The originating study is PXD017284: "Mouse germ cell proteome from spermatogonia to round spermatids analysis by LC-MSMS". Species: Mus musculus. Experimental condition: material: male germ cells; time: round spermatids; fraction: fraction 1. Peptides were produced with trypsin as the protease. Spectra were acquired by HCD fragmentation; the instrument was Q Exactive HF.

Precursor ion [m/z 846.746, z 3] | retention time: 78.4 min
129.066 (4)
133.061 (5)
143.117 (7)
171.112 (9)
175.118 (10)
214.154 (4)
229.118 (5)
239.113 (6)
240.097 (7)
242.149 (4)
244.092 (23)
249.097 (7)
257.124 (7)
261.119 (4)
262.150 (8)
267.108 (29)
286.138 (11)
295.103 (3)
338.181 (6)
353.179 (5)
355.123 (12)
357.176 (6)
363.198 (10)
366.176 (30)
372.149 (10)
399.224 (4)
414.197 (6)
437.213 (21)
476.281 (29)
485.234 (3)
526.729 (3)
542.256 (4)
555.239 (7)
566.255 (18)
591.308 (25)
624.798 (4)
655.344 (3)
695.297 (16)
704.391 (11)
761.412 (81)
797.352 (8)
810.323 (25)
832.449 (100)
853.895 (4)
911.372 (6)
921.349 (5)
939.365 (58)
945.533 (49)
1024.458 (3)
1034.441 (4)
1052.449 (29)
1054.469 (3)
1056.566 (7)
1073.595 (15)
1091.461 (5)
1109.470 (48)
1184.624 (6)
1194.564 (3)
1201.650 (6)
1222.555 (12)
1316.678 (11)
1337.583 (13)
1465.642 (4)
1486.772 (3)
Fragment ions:
175.118,y1
262.150,y2
363.198,y3
476.281,y4
591.308,y5
704.391,y6
761.412,y7
832.449,y8
945.533,y9
1073.595,y10
1201.650,y11
1316.678,y12
1486.772,y14
267.108,b2
366.176,b3
437.213,b4
566.255,b5
695.297,b6
810.323,b7
939.365,b8
1052.449,b9
526.729,b9^2+
1109.470,b10
555.239,b10^2+
1222.555,b11
1337.583,b12
1465.642,b13
797.352,b14^2+
853.895,b15^2+
1056.566,y10-17
1184.624,y11-17
249.097,b2-18
921.349,b8-18
1034.441,b9-18
1091.461,b10-18
239.113,a2
338.181,a3
911.372,a8
1024.458,a9
1194.564,a11
129.066,int AG
143.117,int VA-28
171.112,int VA
214.154,int QL-28
229.118,int LD
242.149,int QL
244.092,int DQ
257.124,int QQ
286.138,int GLD
357.176,int LDQ
372.149,int DQQ
399.224,int LGLD
414.197,int GLDQ
485.234,int LDQQ
Candidate peptides:
1) [Acetyl]-SHVAEEDELGLDQQLAGLDLTSR (prob. 99%)
Modified residues: acetylation on the N-terminus | Formula: C106H172N30O42 | Matched intensity: 95% | Bond coverage: 21 of 22 | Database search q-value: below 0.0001 | Organism: Mus musculus | Precursor neutral mass: 2537.216 Da | Residues whose order the peaks leave open: S1-H2